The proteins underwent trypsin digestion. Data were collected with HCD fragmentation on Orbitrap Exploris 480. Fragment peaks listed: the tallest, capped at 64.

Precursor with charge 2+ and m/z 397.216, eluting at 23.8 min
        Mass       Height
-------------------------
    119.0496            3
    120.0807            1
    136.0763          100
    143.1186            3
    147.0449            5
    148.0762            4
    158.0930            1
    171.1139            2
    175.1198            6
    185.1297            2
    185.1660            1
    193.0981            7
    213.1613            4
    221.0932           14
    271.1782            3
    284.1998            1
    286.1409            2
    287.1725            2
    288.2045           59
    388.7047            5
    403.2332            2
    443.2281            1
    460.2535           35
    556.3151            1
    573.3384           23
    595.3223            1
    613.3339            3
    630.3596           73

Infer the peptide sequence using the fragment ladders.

In neutral form, the 2+ precursor at m/z 397.216 has a mass of 792.417 Da.

From the C-terminus, the y series, with water plus one proton (19.018) as its origin:
y1 175.1198: +156.1020 = R
y2 288.2045: +113.0847 = L/I
y3 403.2332: +115.0287 = D
y4 460.2535: +57.0203 = G
y5 573.3384: +113.0849 = L/I
y6 630.3596: +57.0212 = G
Last y ion to MH+: 163.07 = Y

The sequence assigned to this spectrum is YGIGDLR, and its computed mass is 792.413 Da. The mass differences alone cannot distinguish L from I.

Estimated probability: 99%
Peaks accounted for:
175.12 → y1
288.20 → y2
403.23 → y3
460.25 → y4
573.34 → y5
287.17 → y5^2
630.36 → y6
221.09 → b2
158.09 → y1-NH3
271.18 → y2-NH3
443.23 → y4-NH3
556.32 → y5-NH3
613.33 → y6-NH3
193.10 → a2
388.70 → precursor-NH3^2
143.12 → internal GI-CO
171.11 → internal GI
286.14 → internal IGD
136.08 → Y immonium